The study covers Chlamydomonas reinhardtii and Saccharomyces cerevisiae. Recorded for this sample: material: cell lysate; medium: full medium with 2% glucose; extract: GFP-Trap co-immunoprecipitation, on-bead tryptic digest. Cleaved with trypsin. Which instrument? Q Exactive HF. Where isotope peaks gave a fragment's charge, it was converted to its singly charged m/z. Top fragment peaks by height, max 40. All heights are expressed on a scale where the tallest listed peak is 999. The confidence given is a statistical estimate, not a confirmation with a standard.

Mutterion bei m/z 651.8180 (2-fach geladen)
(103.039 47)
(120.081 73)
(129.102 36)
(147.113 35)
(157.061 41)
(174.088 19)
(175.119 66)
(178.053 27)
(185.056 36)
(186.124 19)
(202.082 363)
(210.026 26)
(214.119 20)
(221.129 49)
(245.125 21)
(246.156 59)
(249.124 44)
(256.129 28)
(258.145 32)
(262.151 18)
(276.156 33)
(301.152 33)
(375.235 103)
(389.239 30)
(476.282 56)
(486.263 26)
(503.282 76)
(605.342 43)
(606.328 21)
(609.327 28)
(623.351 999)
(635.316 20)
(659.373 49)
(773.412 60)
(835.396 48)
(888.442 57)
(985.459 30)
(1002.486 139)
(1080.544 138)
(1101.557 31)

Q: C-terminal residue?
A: K (lysine).

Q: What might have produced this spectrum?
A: SNVNDNGVNLEK - 99%

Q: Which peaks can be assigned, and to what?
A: y1-H2O = 129.102 | y1 = 147.113 | a2 = 174.088 | b2-NH3 = 185.056 | b2 = 202.082 | y2-H2O = 258.145 | y2 = 276.156 | b3 = 301.152 | y3 = 389.239 | y4 = 503.282 | y6 = 659.373 | y7 = 773.412 | y8 = 888.442 | y9-NH3 = 985.459 | y9 = 1002.486 | y10 = 1101.557

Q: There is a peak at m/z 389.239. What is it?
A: The identity of the m/z 389.239 peak is y3: the last 3 residues (LEK), charge 1+.

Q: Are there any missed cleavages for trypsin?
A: Zero missed sites.

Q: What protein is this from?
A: Altered inheritance of mitochondria protein 24, mitochondrial (AIM24, P47127, Saccharomyces cerevisiae), residues 344 to 355.